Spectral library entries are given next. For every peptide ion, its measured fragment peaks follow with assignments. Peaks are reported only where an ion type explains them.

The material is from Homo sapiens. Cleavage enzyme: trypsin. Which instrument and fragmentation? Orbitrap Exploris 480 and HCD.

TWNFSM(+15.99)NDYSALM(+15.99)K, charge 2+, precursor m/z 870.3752
m/z=129.102; height=21.36; assignment=y1-H2O+
m/z=147.113; height=16.10; assignment=y1+
m/z=234.123; height=29.42; assignment=int NF-CO
m/z=260.139; height=100.00; assignment=a2+
m/z=262.118; height=11.13; assignment=int NF
m/z=288.134; height=96.68; assignment=b2+
m/z=294.148; height=30.69; assignment=y2+
m/z=301.130; height=14.12; assignment=int WN
m/z=343.234; height=4.35; assignment=y3-CH4SO+
m/z=349.151; height=2.60; assignment=int NFS
m/z=377.112; height=2.85; assignment=int M(+15.99)ND
m/z=384.167; height=2.00; assignment=b3-H2O+
m/z=402.176; height=28.47; assignment=b3+
m/z=407.232; height=17.44; assignment=y3+
m/z=414.270; height=9.27; assignment=y4-CH4SO+
m/z=448.197; height=4.09; assignment=int WNF
m/z=464.143; height=5.44; assignment=int SM(+15.99)ND
m/z=478.269; height=19.24; assignment=y4+
m/z=501.302; height=12.87; assignment=y5-CH4SO+
m/z=521.254; height=2.39; assignment=a4+
m/z=549.244; height=8.43; assignment=b4+
m/z=565.301; height=21.08; assignment=y5+
m/z=664.368; height=10.41; assignment=y6-CH4SO+
m/z=728.365; height=16.44; assignment=y6+
m/z=779.395; height=4.12; assignment=y7-CH4SO+
m/z=811.333; height=2.60; assignment=y13-NH3++
m/z=843.392; height=9.41; assignment=y7+
m/z=893.437; height=14.31; assignment=y8-CH4SO+
m/z=957.435; height=13.93; assignment=y8+
m/z=1040.467; height=15.61; assignment=y9-CH4SO+
m/z=1104.472; height=9.84; assignment=y9+
m/z=1127.503; height=35.64; assignment=y10-CH4SO+
m/z=1191.502; height=23.60; assignment=y10+
m/z=1274.570; height=21.53; assignment=y11-CH4SO+
m/z=1338.578; height=8.00; assignment=y11+
m/z=1388.613; height=24.62; assignment=y12-CH4SO+
m/z=1435.590; height=2.82; assignment=y12-NH3+
m/z=1452.610; height=12.05; assignment=y12+
Probability: 0.99

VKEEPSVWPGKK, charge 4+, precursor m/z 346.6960
m/z=129.102; height=64.65; assignment=y1-H2O+
m/z=159.092; height=100.00; assignment=Imm-W
m/z=186.124; height=17.22; assignment=int GK
m/z=215.144; height=14.36; assignment=y4++
m/z=275.208; height=6.63; assignment=y2+
m/z=283.176; height=22.71; assignment=int PGK
m/z=299.670; height=7.68; assignment=y5-NH3++
m/z=332.229; height=13.32; assignment=y3+
m/z=387.188; height=5.36; assignment=int KEE
m/z=429.282; height=76.27; assignment=y4+
m/z=615.361; height=21.78; assignment=y5+
m/z=652.330; height=10.51; assignment=b6-H2O+
m/z=670.340; height=10.91; assignment=b6+
m/z=714.432; height=2.09; assignment=y6+
m/z=801.464; height=4.58; assignment=y7+
Probability: 0.99